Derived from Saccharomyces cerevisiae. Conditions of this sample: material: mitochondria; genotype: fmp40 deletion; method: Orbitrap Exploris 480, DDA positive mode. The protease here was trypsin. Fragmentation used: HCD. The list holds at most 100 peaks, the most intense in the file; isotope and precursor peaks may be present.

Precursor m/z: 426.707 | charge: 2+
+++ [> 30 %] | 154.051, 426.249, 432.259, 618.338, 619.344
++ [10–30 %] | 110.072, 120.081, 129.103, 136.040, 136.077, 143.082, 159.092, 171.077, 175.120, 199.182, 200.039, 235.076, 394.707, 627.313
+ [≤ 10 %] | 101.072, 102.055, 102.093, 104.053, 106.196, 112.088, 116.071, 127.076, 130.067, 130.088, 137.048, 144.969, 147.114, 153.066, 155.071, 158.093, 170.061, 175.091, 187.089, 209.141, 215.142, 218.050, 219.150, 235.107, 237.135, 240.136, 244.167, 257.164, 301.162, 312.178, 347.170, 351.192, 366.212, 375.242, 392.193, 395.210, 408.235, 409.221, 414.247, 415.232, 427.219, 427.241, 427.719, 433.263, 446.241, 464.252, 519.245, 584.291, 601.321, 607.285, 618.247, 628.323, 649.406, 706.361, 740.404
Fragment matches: 104.05 immonium M | 112.09 immonium R-17 | 158.09 y1-17 | 159.09 immonium W | 171.08 b2-64 | 175.12 y1 | 235.08 b2 | 257.16 y2-17 | 301.16 y5-17^2 | 375.24 y3 | 394.71 p-64^2 | 395.21 p-64^2+i | 414.25 y4-18 | 415.23 y4-17 | 432.26 y4 | 433.26 y4+i | 618.34 y5 | 619.34 y5+i
Assignment: SM[Oxidation]WGTVR
Chance of being right: 95%
Next best: none
PTMs: oxidation on M2
Intensity explained: 40%
Bonds covered: 4 of 6
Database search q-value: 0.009
Protein: Large ribosomal subunit protein uL6m (MRPL6, P32904)
Location: 98-104
Precursor neutral mass: 851.399 Da
Order taken from the database: S1-M2, T5-V6